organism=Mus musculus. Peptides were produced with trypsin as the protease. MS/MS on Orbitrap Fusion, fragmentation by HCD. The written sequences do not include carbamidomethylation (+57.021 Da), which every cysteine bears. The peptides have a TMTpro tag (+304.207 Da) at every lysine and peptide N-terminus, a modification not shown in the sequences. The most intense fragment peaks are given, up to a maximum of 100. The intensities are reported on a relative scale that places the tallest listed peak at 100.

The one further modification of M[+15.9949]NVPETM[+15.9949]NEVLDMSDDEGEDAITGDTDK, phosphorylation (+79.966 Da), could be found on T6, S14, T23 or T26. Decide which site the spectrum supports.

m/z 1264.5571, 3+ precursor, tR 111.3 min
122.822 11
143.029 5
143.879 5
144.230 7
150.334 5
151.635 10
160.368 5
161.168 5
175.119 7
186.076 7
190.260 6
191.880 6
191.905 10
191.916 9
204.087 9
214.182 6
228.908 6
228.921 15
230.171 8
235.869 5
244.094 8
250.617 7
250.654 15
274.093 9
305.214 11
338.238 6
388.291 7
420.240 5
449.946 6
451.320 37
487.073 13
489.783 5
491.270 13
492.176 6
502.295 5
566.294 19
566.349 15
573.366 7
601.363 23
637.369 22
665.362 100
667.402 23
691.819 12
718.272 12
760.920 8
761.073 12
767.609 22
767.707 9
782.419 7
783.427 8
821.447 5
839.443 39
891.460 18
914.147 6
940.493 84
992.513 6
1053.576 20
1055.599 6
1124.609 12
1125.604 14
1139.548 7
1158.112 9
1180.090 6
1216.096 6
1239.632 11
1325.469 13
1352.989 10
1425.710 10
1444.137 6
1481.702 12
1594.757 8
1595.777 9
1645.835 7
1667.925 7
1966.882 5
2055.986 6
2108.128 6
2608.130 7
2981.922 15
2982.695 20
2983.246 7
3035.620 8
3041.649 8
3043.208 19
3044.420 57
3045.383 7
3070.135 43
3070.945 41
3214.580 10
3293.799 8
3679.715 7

Checked against b7 at 1139.548, b10 at 1481.702 and b11 at 1594.757: S14 fits, no fit for T6. The fragment evidence, y6 at 940.493, y7 at 1053.576 and y8 at 1124.609, agrees with S14 but not with T23. y3 at 667.402, y5 at 839.443 and y6 at 940.493 can be matched with the modification on S14, but not with it on T26. M[+15.9949]NVPETM[+15.9949]NEVLDMS[+79.9663]DDEGEDAITGDTDK, modified at S14.

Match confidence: confident
Peak assignments: b3 (665.362), y6 (940.493), y5 (839.443), y1 (451.320), y3 (667.402), b3-CH4SO (601.363), a3 (637.369), y7 (1053.576), b2 (566.294), b5 (891.460), y2 (566.349), y8+i (1125.604), internal PETM[+15.9949]NE (718.272), y8 (1124.609), b10 (1481.702), tag ion (305.214), y9 (1239.632), y11 (1425.710), b11 (1594.757), b7 (1139.548), y4 (782.419), b6 (992.513), internal ETM[+15.9949]N (492.176), y5-H2O (821.447), b2-CH4SO (502.295)